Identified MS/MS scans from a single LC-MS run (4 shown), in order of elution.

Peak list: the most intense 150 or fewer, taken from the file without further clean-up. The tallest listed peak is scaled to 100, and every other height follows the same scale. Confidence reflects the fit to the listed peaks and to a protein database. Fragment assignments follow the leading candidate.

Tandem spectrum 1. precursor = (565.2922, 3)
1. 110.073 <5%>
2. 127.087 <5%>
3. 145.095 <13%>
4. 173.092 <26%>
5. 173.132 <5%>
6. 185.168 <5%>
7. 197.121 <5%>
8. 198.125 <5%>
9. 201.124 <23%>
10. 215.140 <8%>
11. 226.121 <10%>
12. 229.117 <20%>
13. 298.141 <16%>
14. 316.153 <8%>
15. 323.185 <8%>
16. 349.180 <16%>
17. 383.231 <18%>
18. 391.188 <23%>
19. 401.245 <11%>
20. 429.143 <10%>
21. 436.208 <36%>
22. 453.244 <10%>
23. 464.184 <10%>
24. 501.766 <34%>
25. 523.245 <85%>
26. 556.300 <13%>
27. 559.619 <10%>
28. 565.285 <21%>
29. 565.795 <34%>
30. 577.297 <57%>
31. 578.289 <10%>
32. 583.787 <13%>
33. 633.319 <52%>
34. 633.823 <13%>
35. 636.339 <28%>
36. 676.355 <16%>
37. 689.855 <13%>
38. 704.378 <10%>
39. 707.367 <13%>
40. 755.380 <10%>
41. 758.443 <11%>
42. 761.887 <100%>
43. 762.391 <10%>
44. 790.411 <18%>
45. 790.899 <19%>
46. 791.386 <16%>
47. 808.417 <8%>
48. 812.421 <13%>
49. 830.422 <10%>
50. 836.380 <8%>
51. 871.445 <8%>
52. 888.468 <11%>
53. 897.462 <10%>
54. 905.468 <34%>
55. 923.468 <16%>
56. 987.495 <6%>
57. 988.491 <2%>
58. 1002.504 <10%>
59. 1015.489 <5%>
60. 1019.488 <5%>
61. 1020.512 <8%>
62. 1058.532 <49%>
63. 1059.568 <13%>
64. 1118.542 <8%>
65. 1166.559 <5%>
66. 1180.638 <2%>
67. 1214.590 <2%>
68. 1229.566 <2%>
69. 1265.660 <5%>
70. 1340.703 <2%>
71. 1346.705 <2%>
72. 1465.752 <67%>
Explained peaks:
- 349.180: y3
- 436.208: y4
- 523.245: y5
- 636.339: y6
- 707.367: y7
- 1166.559: y11
- 583.787: y11(2+)
- 633.319: y12(2+)
- 689.855: y13(2+)
- 1465.752: y14
- 790.899: y15(2+)
- 229.117: b2
- 316.153: b3
- 987.495: b9
- 1058.532: b10
- 298.141: b3-H2O
- 577.297: b11-H2O(2+)
- 201.124: a2
- 559.619: prec-NH3(3+)
- 565.285: prec(3+)
- 633.823: y12(2+) 13C
- 988.491: b9 13C
Suggested sequence: LDSLVDKSEALSSSSR
Estimated probability: 99%
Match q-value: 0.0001

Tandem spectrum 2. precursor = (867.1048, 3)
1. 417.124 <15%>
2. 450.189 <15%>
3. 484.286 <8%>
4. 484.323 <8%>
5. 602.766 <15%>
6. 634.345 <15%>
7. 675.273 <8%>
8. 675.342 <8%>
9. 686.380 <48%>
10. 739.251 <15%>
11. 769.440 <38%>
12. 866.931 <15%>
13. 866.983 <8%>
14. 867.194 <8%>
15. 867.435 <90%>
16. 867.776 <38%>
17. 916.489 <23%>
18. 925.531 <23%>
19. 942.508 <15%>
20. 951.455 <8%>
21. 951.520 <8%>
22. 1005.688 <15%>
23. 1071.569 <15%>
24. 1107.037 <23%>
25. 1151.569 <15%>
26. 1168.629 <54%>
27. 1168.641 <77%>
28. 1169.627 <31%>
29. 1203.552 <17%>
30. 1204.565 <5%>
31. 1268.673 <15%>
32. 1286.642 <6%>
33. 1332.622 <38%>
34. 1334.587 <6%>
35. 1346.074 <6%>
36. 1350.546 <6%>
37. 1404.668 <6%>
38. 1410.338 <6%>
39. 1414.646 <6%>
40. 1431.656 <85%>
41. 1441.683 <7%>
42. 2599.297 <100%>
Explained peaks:
- 686.380: y7
- 1071.569: y10
- 1168.629: y11
- 634.345: y12(2+)
- 484.286: b4
- 916.489: b8
- 1203.552: b11
- 1332.622: b12
- 1431.656: b13
- 1414.646: b13-NH3
- 2599.297: prec
- 417.124: GDDE internal
- 1169.627: y11 13C
- 1204.565: b11 13C
Suggested sequence: LRDVGDLFGDDEVPEQKPSNVAAK
Estimated probability: 90%
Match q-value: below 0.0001

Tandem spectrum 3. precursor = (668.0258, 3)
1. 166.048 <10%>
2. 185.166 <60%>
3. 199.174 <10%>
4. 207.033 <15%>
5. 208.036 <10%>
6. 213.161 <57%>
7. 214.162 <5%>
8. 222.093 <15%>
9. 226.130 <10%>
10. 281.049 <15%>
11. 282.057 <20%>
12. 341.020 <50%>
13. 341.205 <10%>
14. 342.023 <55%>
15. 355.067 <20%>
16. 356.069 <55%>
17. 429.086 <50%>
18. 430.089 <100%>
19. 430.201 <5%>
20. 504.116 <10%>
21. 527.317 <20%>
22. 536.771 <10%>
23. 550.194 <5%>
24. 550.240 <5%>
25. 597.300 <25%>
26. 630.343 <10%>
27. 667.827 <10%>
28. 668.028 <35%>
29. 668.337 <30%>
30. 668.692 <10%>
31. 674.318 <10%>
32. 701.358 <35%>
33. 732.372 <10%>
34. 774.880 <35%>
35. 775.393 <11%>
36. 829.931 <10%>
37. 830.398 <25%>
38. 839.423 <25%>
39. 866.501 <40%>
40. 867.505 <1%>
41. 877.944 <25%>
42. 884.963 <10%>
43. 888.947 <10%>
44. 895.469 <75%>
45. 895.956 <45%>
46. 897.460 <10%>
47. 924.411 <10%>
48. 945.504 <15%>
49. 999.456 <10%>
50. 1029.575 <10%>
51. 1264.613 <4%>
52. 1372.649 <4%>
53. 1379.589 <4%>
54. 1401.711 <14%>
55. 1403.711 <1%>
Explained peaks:
- 527.317: y5
- 866.501: y8
- 1029.575: y9
- 1401.711: y12
- 701.358: y12(2+)
- 774.880: y13(2+)
- 895.469: y15(2+)
- 213.161: b2
- 829.931: y14-H2O(2+)
- 830.398: y14-NH3(2+)
- 185.166: a2
- 668.028: prec(3+)
- 214.162: b2 13C
- 867.505: y8 13C
Suggested sequence: LVLQFDEQYPNKPPSVK
Estimated probability: 90%
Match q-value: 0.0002

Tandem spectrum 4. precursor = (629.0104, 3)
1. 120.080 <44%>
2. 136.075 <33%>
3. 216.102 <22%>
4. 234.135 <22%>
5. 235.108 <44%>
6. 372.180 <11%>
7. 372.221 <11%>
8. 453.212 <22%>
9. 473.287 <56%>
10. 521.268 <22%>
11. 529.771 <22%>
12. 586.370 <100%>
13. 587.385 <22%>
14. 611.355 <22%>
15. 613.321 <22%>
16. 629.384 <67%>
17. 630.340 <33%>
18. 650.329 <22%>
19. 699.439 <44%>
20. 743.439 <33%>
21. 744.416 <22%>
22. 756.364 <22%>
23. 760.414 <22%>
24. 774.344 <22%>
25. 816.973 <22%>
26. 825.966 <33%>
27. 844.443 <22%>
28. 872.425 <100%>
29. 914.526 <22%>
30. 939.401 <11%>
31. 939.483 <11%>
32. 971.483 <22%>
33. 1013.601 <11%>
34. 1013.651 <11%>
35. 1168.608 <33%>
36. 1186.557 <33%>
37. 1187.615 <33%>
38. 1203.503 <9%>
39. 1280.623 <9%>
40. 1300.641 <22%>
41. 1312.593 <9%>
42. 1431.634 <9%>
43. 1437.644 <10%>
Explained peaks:
- 473.287: y4
- 586.370: y5
- 699.439: y6
- 914.526: y8
- 1013.601: y9
- 825.966: y15(2+)
- 235.108: b2
- 872.425: b8
- 971.483: b9
- 529.771: b10(2+)
- 650.329: b12(2+)
- 816.973: y15-H2O(2+)
- 120.080: imm(F)
Suggested sequence: SFVTNHSVVSQLIANIR
Estimated probability: 90%
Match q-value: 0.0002

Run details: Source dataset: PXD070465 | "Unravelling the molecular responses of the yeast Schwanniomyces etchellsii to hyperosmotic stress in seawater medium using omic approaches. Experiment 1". Conditions of this sample: organism: Schwanniomyces etchellsii; strain: CECT 11406; material: yeast cells. Digestion protease: trypsin. What were the spectra measured on? TripleTOF 6600+.